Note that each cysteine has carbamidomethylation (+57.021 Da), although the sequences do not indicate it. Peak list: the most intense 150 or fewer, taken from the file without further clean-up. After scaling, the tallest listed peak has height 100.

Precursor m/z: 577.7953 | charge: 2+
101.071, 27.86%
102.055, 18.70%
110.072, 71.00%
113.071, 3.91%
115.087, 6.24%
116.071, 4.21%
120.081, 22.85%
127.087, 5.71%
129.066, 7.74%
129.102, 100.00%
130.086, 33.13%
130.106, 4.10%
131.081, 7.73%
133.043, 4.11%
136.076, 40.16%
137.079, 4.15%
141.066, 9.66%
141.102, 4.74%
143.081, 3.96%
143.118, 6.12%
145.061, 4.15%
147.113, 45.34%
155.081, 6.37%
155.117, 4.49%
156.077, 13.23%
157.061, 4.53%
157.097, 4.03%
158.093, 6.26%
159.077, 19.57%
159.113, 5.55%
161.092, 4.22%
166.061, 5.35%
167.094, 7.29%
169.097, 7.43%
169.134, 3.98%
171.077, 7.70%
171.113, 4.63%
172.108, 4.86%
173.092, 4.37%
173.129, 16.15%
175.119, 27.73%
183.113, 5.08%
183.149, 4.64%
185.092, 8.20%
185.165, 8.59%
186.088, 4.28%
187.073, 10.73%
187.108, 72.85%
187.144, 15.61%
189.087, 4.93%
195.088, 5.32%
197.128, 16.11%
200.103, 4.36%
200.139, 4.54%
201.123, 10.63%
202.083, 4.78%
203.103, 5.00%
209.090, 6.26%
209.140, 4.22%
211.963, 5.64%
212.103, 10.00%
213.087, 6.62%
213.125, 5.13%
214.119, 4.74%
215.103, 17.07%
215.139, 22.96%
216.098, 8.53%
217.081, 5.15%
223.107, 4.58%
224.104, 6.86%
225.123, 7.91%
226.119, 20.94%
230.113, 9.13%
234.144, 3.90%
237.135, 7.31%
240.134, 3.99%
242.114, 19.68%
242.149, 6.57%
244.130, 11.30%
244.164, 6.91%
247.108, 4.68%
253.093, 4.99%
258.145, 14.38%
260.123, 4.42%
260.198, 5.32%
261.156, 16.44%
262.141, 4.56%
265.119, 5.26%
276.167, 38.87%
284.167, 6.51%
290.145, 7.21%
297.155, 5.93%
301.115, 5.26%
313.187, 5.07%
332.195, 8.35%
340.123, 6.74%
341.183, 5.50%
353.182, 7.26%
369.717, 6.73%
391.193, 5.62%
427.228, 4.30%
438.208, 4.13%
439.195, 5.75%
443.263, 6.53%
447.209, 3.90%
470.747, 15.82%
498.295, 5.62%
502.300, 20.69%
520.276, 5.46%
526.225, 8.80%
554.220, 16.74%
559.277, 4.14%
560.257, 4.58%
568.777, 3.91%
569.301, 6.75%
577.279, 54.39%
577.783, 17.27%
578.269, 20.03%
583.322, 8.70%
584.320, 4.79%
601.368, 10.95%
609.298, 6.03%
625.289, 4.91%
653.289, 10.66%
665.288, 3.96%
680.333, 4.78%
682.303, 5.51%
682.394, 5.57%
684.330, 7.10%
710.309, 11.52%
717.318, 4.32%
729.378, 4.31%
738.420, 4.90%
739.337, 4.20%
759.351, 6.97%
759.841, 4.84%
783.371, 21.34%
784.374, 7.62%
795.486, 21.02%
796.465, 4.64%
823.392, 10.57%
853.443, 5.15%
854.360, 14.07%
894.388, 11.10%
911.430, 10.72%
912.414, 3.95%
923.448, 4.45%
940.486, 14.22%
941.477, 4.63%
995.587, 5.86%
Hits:
#1 DVSDHVGLANK (confidence 99%)
Share of listed intensity explained: 33%
Bonds covered: 10 of 10
Organism: Saccharomyces cerevisiae
Order not shown by the fragments: none
Assigned peaks:
110.072: Imm-H
129.102: y1-H2O+
130.086: y1-NH3+
130.106: y1-H2O+ isotope
147.113: y1+
187.108: a2+
215.103: b2+
242.149: internal GLA
244.130: y2-NH3+
261.156: y2+
332.195: y3+
340.123: internal SDH
369.717: y7++
427.228: y8++
439.195: internal VSDH
470.747: y9++
502.300: y5+
520.276: y10++
526.225: a5+
554.220: b5+
601.368: y6+
653.289: b6+
710.309: b7+
738.420: y7+
823.392: b8+
940.486: y9+

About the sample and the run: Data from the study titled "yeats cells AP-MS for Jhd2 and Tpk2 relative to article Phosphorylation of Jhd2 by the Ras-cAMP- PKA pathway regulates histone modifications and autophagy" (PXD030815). Material from Saccharomyces cerevisiae was analysed. Conditions of this sample: material: affinity-purified protein complexes from cell lysate; medium: YPD rich medium; time: grown to OD600 1.0; extract: anti-FLAG or IgG bead affinity purification, on-bead trypsin digest. Digested with trypsin. Acquired on Q Exactive HF with HCD.